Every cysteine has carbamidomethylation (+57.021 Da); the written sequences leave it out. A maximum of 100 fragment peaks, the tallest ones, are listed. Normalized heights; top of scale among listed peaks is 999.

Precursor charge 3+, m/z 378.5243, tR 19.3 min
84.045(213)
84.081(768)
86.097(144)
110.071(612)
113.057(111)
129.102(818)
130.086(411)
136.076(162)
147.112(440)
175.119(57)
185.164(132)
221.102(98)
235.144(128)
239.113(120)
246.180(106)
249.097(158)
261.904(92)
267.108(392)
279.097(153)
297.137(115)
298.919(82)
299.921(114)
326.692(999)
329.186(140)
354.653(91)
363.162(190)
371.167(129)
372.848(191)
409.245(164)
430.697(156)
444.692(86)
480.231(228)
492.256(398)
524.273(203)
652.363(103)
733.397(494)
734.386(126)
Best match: HESQKDYVK
Match probability: 99%
Next best: none
Modifications: none
Elemental formula: C49H76N14O17
Precursor error: -0.2 ppm
Share of listed intensity explained: 60%
Cleavages seen: 6 of 8
From protein: Src substrate cortactin (CTTN, Q14247)
Protein positions: 222-230
Species: Homo sapiens
Measured neutral mass: 1132.551 Da
Identified fragments: immonium E-H2O 84.045, immonium K-NH3 84.081, immonium H 110.071, y1-H2O 129.102, y1-NH3 130.086, immonium Y 136.076, y1 147.112, a2 239.113, y2 246.180, b2-H2O 249.097, b2 267.108, DY internal 279.097, b5-NH3^2 297.137, b6-NH3^2 354.653, b6^2 363.162, prec-NH3^3 372.848, y3 409.245, b7^2 444.692, y4 524.273, y5 652.363

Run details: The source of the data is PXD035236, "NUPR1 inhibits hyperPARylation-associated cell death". The sample derives from Homo sapiens. Conditions of this sample: strain: MiaPaCa-2; material: cell lysate immunoprecipitate; genotype: GFP-NUPR1 overexpression; treatment: control (complete DMEM); time: 24 h; extract: anti-GFP immunoprecipitation (GFP-Trap). The proteins had been digested by trypsin. Fragment spectra were generated by HCD and measured on Q Exactive Plus.